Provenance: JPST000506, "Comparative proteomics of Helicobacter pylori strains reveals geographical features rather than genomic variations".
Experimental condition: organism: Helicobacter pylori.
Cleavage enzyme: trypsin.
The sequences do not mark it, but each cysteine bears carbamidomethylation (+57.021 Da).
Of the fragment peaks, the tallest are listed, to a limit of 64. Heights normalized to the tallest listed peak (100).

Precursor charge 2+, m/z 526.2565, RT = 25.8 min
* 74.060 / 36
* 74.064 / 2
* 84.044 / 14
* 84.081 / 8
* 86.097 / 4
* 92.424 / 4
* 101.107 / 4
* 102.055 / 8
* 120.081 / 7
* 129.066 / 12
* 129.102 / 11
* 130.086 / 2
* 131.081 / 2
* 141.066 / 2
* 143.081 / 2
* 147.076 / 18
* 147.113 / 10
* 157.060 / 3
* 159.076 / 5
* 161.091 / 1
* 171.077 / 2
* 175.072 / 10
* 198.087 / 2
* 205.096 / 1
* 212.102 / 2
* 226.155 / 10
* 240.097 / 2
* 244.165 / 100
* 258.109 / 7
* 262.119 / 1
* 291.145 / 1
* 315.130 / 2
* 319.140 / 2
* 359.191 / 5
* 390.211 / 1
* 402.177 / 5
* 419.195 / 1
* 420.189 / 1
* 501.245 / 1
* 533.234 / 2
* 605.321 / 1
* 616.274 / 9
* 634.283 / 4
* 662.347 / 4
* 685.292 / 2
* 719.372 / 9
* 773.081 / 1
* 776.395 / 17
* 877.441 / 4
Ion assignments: no assignments
Peptide: no reliable match